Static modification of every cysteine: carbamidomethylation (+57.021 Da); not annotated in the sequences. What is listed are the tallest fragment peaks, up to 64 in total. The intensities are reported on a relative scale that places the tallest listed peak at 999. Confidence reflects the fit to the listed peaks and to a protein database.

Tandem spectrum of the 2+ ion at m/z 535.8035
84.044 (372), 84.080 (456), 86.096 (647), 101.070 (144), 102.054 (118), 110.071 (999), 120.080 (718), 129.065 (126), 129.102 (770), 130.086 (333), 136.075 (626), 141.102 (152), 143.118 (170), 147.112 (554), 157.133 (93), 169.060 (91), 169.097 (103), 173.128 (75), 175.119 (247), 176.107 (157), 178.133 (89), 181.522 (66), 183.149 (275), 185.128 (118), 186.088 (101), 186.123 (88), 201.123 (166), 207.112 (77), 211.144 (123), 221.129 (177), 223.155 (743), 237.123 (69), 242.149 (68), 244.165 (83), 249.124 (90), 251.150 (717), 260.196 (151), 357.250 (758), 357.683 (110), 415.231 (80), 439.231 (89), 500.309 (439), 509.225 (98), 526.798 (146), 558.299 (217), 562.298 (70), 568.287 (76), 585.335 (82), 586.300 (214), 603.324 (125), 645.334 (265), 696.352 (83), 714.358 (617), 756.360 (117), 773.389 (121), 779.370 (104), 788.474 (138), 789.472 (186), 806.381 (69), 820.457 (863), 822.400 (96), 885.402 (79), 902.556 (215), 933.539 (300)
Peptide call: HLSTFQPLK
Est. probability: 0.99
Error: +0.4 ppm
Explained intensity: 68%
Neutral mass: 1069.592 Da
Order not fixed by the main ion series: S3-T4
Matched peaks: 84.044 (imm. Q-17); 84.080 (imm. K-17); 86.096 (imm. L/I); 101.070 (imm. Q); 110.071 (imm. H); 120.080 (imm. F); 129.102 (y1-18); 130.086 (y1-17); 147.112 (y1); 173.128 (int(LS-28)); 183.149 (int(PL-28)); 201.123 (int(LS)); 211.144 (int(PL)); 221.129 (int(TF-28)); 223.155 (a2); 249.124 (int(TF)); 251.150 (b2); 260.196 (y2); 357.250 (y3); 357.683 (b6^2+); 439.231 (b4); 526.798 (precursor-18^2+); 568.287 (b5-18); 586.300 (b5); 696.352 (b6-18); 714.358 (b6); 820.457 (y7); 933.539 (y8)

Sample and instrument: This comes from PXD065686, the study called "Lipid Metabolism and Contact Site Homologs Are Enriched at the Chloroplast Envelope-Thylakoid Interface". Sample organism: Lathyrus oleraceus. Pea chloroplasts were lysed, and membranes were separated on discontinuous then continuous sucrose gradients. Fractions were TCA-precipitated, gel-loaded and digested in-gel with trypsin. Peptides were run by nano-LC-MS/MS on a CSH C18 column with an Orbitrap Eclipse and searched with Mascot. Sample details: material: chloroplast membrane fraction; extract: sucrose gradient membrane fraction, in-gel tryptic digest. Enzyme: trypsin. Spectra were acquired on Orbitrap Eclipse.